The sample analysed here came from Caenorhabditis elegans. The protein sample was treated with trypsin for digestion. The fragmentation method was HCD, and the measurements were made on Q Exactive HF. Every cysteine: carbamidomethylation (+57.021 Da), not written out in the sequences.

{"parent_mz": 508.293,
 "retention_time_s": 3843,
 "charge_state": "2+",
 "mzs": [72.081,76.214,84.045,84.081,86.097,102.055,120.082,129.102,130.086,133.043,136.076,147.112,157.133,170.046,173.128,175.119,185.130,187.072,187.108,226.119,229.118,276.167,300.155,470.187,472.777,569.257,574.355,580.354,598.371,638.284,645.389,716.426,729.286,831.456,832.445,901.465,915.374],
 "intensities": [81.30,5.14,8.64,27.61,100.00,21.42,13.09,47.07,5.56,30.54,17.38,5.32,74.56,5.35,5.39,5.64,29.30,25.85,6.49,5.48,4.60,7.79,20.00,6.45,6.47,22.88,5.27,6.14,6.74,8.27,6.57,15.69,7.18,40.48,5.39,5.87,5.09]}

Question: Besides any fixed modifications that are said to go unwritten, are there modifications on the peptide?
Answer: Modifications to report: none.

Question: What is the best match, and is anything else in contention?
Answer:
* ALDAAGELKK (confident, 99%)

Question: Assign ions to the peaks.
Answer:
immonium L/I 86.10
a2 157.13
y1-H2O 129.10
y8 831.46
b2 185.13
immonium K-NH3 84.08
internal-DA 187.07
immonium E 102.06
b3 300.16
y7 716.43
immonium E-H2O 84.05
y6 645.39
y9^2 472.78
y1-NH3 130.09
y1 147.11
y5 574.36
internal-LD 229.12

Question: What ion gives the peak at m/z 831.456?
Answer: The ion at m/z 831.456 is y8, corresponding to the last 8 residues (DAAGELKK), charge 1+.

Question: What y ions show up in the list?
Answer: y1, y5, y6, y7, y8 and y9.

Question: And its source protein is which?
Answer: Probable delta-1-pyrroline-5-carboxylate synthase (alh-13, P54889), residues 790 to 799.

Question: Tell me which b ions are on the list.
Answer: b2 and b3.